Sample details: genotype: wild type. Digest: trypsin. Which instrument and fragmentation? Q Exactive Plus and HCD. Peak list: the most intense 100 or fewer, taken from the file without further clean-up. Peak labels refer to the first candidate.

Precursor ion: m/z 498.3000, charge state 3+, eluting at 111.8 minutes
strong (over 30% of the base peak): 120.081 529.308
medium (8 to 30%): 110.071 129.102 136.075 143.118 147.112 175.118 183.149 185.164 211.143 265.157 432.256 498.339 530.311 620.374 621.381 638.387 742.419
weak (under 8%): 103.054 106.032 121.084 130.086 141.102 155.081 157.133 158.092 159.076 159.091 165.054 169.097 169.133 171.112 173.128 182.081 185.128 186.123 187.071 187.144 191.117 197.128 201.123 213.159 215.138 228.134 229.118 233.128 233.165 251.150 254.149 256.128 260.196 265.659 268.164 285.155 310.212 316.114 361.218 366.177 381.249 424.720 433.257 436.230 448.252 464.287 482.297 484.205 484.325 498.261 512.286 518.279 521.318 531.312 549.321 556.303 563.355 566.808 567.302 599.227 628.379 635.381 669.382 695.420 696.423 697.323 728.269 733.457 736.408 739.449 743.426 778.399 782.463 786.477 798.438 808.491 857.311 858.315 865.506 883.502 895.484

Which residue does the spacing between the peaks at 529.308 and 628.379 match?
Gap: 99.071 | Match: valine (V) | Residue mass: 99.068

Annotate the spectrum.
m/z 175.118: y1+
m/z 361.218: y3+
m/z 432.256: y4+
m/z 529.308: y5+
m/z 265.157: y5++
m/z 628.379: y6+
m/z 742.419: y7+
m/z 211.143: b2+
m/z 310.212: b3+
m/z 381.249: b4+
m/z 482.297: b5+
m/z 638.387: b7+
m/z 865.506: b9+
m/z 158.092: y1-NH3+
m/z 512.286: y5-NH3+
m/z 448.252: y9-NH3++
m/z 464.287: b5-H2O+
m/z 563.355: b6-H2O+
m/z 620.374: b7-H2O+
m/z 733.457: b8-H2O+
m/z 183.149: a2+
m/z 141.102: int(PA-CO)
m/z 143.118: int(VA-CO)
m/z 159.076: int(AS)
m/z 169.097: int(PA)
m/z 169.133: int(VP-CO)
m/z 171.112: int(VA)
m/z 173.128: int(TV-CO)
m/z 185.164: int(LV-CO)
m/z 197.128: int(VP)
m/z 201.123: int(TV)
m/z 213.159: int(LV)
m/z 228.134: int(LN)
m/z 256.128: int(PAS)
m/z 268.164: int(VPA)
m/z 285.155: int(GLN)
m/z 265.659: y5++ M+1
m/z 433.257: y4+ M+1
m/z 530.311: y5+ M+1
m/z 531.312: y5+ M+2
m/z 743.426: y7+ M+1

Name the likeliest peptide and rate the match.
1) PLVATVGLNVPASVR [firm, 99%]

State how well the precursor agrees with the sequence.
Since the calculated m/z is 498.2997, the error works out to +0.6 ppm.

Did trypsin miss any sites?
None present.

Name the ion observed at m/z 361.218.
The identity of the m/z 361.218 peak is y3+: the last 3 residues (SVR), charge 1+.

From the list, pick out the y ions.
y1, y3, y4, y5, y6 and y7.